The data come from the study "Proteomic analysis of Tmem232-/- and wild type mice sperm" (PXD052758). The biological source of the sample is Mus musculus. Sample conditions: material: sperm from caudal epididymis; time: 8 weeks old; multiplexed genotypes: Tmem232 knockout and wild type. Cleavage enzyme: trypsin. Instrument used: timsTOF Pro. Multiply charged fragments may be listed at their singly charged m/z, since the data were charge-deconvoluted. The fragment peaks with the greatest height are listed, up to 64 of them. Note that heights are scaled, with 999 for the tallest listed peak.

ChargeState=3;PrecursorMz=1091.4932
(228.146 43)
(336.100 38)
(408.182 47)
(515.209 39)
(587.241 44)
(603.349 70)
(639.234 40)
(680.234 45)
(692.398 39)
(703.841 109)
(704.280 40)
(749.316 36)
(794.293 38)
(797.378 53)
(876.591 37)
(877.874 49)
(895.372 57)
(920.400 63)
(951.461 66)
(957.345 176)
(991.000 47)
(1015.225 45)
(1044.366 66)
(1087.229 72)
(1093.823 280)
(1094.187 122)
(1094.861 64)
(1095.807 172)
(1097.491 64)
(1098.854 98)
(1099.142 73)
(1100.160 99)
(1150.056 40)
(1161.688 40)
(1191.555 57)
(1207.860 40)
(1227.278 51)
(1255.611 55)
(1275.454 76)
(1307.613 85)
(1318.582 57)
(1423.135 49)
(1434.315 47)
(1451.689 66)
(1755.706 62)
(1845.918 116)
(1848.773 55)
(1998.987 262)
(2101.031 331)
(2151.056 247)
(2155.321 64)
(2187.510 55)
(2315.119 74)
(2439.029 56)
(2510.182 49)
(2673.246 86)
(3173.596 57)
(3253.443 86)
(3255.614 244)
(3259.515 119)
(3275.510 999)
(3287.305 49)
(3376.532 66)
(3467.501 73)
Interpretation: DAMM(+15.99)SQNYSETPGPEVIVNNQC(+57.02)STTNLQK (prob. 0.50); or DAM(+15.99)MSQNYSETPGPEVIVNNQC(+57.02)STTNLQK (prob. 0.40)
Protein match: A-kinase anchor protein 4 (Akap4, Q60662)
Observed mass: 3271.458 Da
What each peak is for the first candidate:
603.349 → y5
951.461 → y8
1307.613 → y11
703.841 → y12^2+
1998.987 → y18
680.234 → b6
794.293 → b7
957.345 → b8
1044.366 → b9
991.000 → y18-H2O^2+
1150.056 → y21-NH3^2+
1848.773 → b17-H2O